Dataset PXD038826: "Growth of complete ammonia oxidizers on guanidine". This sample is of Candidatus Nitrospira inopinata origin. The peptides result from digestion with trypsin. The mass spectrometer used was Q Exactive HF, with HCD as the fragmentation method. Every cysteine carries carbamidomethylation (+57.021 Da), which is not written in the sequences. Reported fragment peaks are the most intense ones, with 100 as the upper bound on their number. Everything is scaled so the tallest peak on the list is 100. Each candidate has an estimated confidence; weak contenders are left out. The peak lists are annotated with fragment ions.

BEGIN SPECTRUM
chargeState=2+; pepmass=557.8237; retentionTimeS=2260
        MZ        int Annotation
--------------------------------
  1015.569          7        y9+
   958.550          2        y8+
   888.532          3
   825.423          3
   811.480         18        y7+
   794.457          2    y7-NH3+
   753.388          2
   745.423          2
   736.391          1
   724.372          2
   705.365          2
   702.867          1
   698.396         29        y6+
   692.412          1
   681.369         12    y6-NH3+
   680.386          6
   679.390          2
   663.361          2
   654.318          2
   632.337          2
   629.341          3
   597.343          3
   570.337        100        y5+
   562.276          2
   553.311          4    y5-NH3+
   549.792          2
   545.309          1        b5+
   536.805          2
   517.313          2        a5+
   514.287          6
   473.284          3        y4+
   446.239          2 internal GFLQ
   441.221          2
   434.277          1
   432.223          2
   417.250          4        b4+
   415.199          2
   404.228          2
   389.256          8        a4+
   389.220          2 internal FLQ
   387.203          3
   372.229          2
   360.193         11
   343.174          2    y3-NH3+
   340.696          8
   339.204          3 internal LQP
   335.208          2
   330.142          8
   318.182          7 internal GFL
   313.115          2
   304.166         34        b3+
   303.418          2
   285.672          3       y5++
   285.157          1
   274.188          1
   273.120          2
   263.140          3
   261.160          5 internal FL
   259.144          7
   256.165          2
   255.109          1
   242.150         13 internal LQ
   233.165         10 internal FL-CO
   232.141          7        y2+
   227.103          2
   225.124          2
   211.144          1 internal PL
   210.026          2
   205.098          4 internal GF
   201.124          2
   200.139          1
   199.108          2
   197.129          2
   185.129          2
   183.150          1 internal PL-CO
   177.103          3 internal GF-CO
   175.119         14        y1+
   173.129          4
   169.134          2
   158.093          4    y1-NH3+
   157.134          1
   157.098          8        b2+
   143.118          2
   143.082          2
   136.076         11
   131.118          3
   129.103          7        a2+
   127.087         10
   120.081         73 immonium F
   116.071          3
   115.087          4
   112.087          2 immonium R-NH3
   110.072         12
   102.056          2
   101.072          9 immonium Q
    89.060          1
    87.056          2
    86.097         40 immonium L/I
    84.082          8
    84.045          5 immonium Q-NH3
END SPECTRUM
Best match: VGFLQPLQGR
Estimated confidence: near certain
Not ruled out: none found
Mods: none
Precursor error: +3.0 ppm
Explained intensity: 70%
Cleavages seen: 8 of 9
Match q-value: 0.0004
Protein match: Uncharacterized protein (NITINOP_3039, A0A0S4KZV5)
Position in protein: 74-83
Organism: Candidatus Nitrospira
Precursor neutral mass: 1113.633 Da
Order taken from the database: L7-Q8